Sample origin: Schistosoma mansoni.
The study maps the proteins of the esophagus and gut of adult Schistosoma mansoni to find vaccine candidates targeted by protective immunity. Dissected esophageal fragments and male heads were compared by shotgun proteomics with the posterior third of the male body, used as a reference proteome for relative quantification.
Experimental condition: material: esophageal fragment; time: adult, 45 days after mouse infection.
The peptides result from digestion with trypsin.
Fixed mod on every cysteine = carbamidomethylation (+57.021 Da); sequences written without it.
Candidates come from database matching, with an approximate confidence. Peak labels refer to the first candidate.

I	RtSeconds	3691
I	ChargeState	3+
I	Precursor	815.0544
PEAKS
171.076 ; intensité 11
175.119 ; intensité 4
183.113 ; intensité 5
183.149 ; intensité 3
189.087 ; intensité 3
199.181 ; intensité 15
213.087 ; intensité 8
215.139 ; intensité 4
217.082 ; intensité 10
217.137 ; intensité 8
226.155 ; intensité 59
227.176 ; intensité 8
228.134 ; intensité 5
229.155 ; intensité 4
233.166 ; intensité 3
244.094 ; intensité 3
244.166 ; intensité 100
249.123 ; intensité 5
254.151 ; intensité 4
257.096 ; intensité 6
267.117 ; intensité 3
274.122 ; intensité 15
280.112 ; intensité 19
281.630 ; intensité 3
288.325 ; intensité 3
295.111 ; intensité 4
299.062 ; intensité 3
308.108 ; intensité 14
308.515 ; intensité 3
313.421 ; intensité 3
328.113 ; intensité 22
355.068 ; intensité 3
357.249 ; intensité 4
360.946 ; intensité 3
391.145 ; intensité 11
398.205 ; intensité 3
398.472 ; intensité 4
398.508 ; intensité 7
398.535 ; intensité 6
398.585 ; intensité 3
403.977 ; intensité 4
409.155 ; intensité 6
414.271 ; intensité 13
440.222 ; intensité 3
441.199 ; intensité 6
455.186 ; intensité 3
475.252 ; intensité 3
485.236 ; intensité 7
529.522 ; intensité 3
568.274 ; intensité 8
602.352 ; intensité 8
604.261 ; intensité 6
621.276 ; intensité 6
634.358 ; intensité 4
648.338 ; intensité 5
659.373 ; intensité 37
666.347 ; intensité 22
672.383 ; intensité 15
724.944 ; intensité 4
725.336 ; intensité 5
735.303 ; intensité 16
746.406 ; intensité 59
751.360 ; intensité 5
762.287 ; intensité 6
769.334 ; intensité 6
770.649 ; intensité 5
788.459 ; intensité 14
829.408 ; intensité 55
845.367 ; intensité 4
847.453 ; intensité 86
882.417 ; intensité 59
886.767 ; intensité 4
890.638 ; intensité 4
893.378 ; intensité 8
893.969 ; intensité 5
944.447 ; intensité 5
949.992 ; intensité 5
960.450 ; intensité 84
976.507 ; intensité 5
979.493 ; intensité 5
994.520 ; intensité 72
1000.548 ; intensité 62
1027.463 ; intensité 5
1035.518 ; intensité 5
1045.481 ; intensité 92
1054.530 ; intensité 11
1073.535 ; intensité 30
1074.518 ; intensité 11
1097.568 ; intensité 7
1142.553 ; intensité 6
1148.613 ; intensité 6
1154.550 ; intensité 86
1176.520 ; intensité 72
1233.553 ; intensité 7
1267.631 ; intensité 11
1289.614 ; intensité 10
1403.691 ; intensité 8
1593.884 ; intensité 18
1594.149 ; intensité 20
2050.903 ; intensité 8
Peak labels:
- a2, 189.087
- int DP, 213.087
- b2, 217.082
- y2-H2O, 226.155
- y2, 244.166
- int FT, 249.123
- int YM-CO, 267.117
- int IC, 274.122
- int CF-CO, 280.112
- int YM, 295.111
- int CF, 308.108
- int PDD, 328.113
- y3, 357.249
- int CFT-H2O, 391.145
- int CFT, 409.155
- y4, 414.271
- int PDDL, 441.199
- y6, 602.352
- int PDDLY, 604.261
- y7, 659.373
- int PKPDDL, 666.347
- int PDDLYM, 735.303
- y8, 746.406
- b7, 769.334
- y15-NH3 2+, 829.408
- y9, 847.453
- b8, 882.417
- y10-H2O, 976.507
- y10, 994.520
- b9-H2O, 1027.463
- b9, 1045.481
- y11, 1154.550
- b10, 1176.520
- y12, 1267.631
- b11, 1289.614
Suggested sequence: TDPKPDDLYMICFTSGSTGLPK, 0.99
PTMs: only the fixed ones; Formula: C107H167N25O36S2; Calculated mass: 2442.1447 Da; Backbone bonds with an ion: 14 of 21; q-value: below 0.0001; Residues whose order the peaks leave open: T1-D2, P3-D7, S17-T18, P21-K22